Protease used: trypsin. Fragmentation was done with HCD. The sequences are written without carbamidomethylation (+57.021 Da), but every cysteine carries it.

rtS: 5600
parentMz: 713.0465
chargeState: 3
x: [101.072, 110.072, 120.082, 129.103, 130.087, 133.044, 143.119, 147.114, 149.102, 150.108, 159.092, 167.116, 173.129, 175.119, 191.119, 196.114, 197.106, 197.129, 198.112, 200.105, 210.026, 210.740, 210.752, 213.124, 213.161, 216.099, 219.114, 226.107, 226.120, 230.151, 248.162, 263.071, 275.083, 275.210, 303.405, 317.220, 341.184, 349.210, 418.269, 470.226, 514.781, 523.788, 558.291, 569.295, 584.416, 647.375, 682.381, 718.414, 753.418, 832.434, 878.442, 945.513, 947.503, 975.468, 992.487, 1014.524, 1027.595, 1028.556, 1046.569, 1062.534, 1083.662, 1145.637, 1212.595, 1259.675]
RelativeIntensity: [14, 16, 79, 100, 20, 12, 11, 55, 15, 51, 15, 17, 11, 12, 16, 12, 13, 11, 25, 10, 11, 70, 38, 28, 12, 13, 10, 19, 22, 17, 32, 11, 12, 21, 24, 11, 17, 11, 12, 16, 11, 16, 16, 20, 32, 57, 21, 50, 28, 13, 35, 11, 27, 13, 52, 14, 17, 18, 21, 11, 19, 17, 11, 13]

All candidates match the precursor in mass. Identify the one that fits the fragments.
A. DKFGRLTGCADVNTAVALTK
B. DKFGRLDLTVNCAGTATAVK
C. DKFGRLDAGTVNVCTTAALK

Option B, DKFGRLDLTVNCAGTATAVK. In terms of matched b and y ions, the counts are 3 for A, 14 for B and 3 for C.

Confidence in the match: 99%
Marked peaks: 120.082: imm F; 129.103: y(1)-H2O; 130.087: y(1)-NH3; 133.044: imm C(cam); 147.114: y(1); 216.099: b(4)-NH3++; 226.120: b(2)-H2O; 317.220: y(3); 418.269: y(4); 514.781: b(9)-H2O++; 523.788: b(9)++; 647.375: y(7); 718.414: y(8); 832.434: b(7); 878.442: y(9); 945.513: b(8); 947.503: y(18)++; 975.468: y(10)-NH3; 992.487: y(10); 1028.556: b(9)-H2O; 1046.569: b(9); 1145.637: b(10); 1259.675: b(11)